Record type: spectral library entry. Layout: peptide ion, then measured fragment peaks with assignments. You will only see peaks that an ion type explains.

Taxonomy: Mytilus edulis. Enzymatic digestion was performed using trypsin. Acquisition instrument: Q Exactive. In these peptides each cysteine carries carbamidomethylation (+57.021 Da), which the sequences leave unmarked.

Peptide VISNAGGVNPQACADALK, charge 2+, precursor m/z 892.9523
129.10 17 y1-H2O
130.09 3 y1-NH3
147.11 15 y1
185.16 32 a2
202.08 9 internal SN
213.16 17 b2
226.12 5 internal PQ
260.20 6 y2
273.12 8 internal SNA
297.16 6 internal PQA
331.23 6 y3
347.10 5 internal CAD
386.21 6 internal ISNA
418.14 5 internal ACAD
485.27 19 b5
582.28 5 b7-NH3
677.32 27 y6
748.36 23 y7
876.43 5 y8
973.47 100 y9
1087.52 75 y10
1186.60 8 y11
1243.61 23 y12
1300.62 56 y13
1371.67 7 y14
1572.75 16 y16
Confidence: 0.99

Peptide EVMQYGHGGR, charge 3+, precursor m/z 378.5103
84.04 45 immonium E-H2O
101.07 18 immonium Q
102.06 13 a1
104.05 100 immonium M
110.07 55 immonium H
112.09 6 immonium R-NH3
136.08 69 immonium Y
158.09 7 y1-NH3
167.09 10 internal GH-CO
175.12 22 y1
195.09 14 internal GH
201.12 37 a2
211.11 6 b2-H2O
213.61 35 y4^2
232.14 6 y2
242.12 23 y5^2
260.11 17 internal MQ
289.16 56 y3
323.66 18 y6^2
426.22 17 y4
453.21 18 y8^2
483.24 52 y5
646.30 48 y6
757.34 11 y7-NH3
774.36 8 y7
Confidence: 0.99

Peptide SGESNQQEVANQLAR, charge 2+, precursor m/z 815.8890
158.09 5 y1-NH3
175.12 41 y1
201.12 16 internal EV-CO
229.12 9 internal EV
274.10 11 b3
357.18 55 internal QEV
359.23 11 y3
601.34 32 y5
603.23 9 b6
672.38 86 y6
771.44 67 y7
900.49 100 y8
1011.52 16 y9-NH3
1028.55 99 y9
1156.60 13 y10
Confidence: 0.99

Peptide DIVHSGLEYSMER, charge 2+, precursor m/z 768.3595
110.07 70 immonium H
136.08 13 immonium Y
175.12 25 y1
201.12 38 a2
209.14 5 internal VH-CO
225.10 13 internal HS
229.12 22 b2
237.13 15 internal VH
287.13 4 y2-NH3
465.24 13 b4
522.23 5 y4
552.28 6 b5
595.76 25 y10-H2O^2
604.77 33 y10^2
609.29 4 b6
645.30 5 y11-H2O^2
654.30 3 y11^2
685.29 13 y5
759.35 4 p-H2O^2
759.86 5 p-H2O^2+i
814.33 9 y6
851.43 5 b8
927.43 8 y7
984.44 47 y8
1053.47 8 y9-H2O
1054.44 3 y9-NH3
1071.47 100 y9
1190.52 3 y10-H2O
1191.52 4 y10-H2O+i
1208.53 38 y10
1307.60 9 y11
Confidence: 0.99

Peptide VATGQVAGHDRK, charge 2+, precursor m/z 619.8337
101.07 8 immonium Q
110.07 7 immonium H
129.10 6 y1-H2O
143.12 30 a2
171.11 49 b2
173.09 6 internal AT
228.13 7 internal QV
287.13 25 internal TGQ
303.21 42 y2
447.24 7 y8-NH3^2
457.24 10 b5
525.77 8 y10-H2O^2
526.27 9 y10-NH3^2
534.78 23 y10^2
570.30 12 y11^2
611.33 10 p-NH3^2
612.32 32 y5
683.36 100 y6
782.43 54 y7
910.49 11 y8
967.49 34 y9
1068.55 35 y10
Confidence: 0.99